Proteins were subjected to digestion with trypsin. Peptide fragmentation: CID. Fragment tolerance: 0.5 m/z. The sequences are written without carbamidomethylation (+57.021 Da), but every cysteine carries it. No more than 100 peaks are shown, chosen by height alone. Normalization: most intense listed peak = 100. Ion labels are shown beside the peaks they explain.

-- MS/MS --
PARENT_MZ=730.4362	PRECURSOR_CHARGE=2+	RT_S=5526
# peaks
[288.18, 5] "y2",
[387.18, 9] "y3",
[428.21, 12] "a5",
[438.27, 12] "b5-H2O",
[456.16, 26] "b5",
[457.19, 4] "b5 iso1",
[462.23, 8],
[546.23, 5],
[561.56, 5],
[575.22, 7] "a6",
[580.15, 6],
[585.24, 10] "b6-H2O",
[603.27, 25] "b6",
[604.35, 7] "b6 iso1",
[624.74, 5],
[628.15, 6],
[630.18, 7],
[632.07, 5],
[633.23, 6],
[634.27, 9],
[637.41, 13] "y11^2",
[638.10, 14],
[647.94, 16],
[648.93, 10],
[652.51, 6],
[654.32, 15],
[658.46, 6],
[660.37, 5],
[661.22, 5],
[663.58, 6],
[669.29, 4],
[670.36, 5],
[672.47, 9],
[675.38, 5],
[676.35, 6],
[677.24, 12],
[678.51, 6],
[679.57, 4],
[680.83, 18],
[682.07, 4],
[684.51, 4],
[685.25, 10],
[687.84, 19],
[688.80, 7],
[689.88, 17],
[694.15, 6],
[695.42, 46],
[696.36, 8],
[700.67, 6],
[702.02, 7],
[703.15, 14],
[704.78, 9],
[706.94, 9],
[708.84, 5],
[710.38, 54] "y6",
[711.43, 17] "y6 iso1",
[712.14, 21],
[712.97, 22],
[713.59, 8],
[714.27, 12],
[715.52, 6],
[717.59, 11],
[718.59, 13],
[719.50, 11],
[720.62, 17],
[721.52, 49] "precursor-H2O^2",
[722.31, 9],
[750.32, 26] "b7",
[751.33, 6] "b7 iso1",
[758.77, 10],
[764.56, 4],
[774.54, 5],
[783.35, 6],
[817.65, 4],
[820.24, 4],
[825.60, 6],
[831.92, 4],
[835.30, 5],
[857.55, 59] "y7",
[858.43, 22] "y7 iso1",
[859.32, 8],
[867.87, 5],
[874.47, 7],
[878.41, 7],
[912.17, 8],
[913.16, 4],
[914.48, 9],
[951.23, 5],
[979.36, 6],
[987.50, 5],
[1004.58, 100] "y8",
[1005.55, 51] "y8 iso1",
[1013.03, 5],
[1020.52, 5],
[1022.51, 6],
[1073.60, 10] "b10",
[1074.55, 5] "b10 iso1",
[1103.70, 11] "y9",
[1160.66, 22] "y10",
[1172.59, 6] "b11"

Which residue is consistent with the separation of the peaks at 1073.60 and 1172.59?
The gap comes to 98.99. The residue that fits is valine (V), residue mass 99.07.

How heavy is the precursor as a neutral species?
A neutral mass of 1458.858 Da follows from (m/z − 1.00728) × 2.

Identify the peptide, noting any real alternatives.
  GEIGVFFPLIVLR: 99%